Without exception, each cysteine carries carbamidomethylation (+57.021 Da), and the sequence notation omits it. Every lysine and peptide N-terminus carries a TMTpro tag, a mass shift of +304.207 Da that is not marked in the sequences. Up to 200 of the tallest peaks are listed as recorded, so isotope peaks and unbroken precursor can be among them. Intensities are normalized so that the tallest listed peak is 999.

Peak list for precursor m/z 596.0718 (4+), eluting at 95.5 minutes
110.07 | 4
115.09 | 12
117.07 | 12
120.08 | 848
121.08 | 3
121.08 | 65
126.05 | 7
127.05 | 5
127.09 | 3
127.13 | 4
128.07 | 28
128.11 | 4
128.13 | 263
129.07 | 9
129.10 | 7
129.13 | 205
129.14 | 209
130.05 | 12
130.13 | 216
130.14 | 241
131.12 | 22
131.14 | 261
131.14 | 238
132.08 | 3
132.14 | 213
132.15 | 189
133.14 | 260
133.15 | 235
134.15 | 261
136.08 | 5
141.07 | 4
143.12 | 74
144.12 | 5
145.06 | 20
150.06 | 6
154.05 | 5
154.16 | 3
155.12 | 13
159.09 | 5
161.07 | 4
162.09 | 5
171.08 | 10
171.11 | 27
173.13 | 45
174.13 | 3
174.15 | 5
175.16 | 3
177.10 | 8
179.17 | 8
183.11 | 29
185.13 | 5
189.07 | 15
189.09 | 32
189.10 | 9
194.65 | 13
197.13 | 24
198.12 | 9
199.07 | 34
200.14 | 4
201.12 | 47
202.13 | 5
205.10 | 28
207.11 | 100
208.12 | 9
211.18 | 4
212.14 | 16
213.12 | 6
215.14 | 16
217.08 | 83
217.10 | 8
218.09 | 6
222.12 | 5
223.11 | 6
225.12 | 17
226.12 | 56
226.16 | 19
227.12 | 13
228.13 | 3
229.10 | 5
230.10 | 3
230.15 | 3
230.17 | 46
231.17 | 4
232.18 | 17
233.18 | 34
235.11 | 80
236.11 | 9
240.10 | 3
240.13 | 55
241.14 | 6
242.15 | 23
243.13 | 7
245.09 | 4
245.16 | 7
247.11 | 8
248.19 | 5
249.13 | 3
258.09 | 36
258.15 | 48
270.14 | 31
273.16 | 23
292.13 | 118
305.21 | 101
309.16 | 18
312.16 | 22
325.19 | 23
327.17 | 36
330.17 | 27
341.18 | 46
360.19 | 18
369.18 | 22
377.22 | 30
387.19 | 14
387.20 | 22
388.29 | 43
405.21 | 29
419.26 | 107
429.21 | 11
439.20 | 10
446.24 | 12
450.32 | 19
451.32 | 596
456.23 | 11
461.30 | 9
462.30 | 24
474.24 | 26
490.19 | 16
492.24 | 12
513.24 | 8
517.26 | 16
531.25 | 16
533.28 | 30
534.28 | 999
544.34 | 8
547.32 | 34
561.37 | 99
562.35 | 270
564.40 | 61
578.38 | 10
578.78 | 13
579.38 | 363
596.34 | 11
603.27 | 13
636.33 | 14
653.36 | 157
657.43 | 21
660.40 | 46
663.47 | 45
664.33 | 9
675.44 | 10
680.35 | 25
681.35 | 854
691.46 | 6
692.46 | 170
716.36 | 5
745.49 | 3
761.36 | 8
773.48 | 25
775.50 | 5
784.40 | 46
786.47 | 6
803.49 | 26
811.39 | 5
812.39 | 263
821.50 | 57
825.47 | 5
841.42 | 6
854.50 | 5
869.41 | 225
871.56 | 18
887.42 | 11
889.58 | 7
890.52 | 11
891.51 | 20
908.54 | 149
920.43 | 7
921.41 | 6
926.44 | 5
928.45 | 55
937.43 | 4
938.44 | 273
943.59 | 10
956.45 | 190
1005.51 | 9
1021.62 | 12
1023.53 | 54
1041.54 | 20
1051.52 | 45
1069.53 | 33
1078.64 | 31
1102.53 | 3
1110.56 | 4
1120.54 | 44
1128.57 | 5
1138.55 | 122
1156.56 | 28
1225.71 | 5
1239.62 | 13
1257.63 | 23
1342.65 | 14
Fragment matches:
ion	m/z
b2	534.28
b3	681.35
immonium F	120.08
y1	451.32
y2	579.38
b6-H2O	938.44
y2-NH3	562.35
reporter ion	128.13
b4	812.39
reporter ion	134.15
reporter ion	131.14
reporter ion	133.14
reporter ion	130.14
reporter ion	131.14
reporter ion	133.15
b5	869.41
reporter ion	130.13
reporter ion	132.14
reporter ion	129.14
reporter ion	129.13
b6	956.45
reporter ion	132.15
y3	692.46
a3	653.36
y5	908.54
b8-H2O	1138.55
internal SFG	292.13
b1	419.26
tag ion	305.21
internal SF-CO	207.11
y2-H2O	561.37
internal SE	217.08
internal SF	235.11
internal GI-CO	143.12
immonium F 13C	121.08
y4	821.50
a6	928.45
internal GSL-H2O	240.13
internal GSL	258.15
internal SL	201.12
a4	784.40
internal SL-CO	173.13
b7-H2O	1051.52
internal SE-H2O	199.07
b7	1069.53
internal SE-CO	189.09
y7	1078.64
internal LSFG	405.21
internal SL-H2O	183.11
internal FG	205.10
b8	1156.56
internal GI	171.11
internal ISE	330.17
y4-H2O	803.49
internal LQ	242.15
internal ISE-H2O	312.16
a7	1041.54
y5-NH3	891.51
internal GS	145.06
y1++	226.16
internal EL-H2O	225.12
b2-NH3	517.26
internal EL-CO	215.14
internal MG	189.07
internal GISE	387.19
b10-H2O	1342.65
internal GS-CO	117.07
y6	1021.62
y5-H2O	890.52
y3-NH3	675.44
internal SF 13C	236.11
b3-NH3	664.33
internal SF-CO 13C	208.12
internal SF-H2O	217.10
internal FG-CO	177.10
internal EL	243.13
internal GSL-H2O 13C	241.14
a5	841.42
internal SE 13C	218.09
a8	1128.57
internal GS-H2O	127.05
internal GI-CO 13C	144.12
internal SL 13C	202.13
y8	1225.71
reporter ion	127.13
internal MG-CO	161.07
internal SL-CO 13C	174.13
Suggested sequence: NDFMGSLSFGISELQK (confidence 0.99)
Modified residues: only the fixed ones; Molecular formula: C94[13C]14H171N21[15N]4O32S; Precursor error: -0.5 ppm; Matched intensity: 86%; Bonds covered: 15 of 15; Order taken from the database: none

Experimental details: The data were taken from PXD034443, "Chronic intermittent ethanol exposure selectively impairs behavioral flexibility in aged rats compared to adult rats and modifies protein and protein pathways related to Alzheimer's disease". organism=Rattus norvegicus. The sample: material: hippocampus; time: aged (70 weeks old at start); tmt mix: ethanol gavage and water gavage rats; fraction: 11. Proteins were subjected to digestion with trypsin. Acquisition instrument: Q Exactive HF.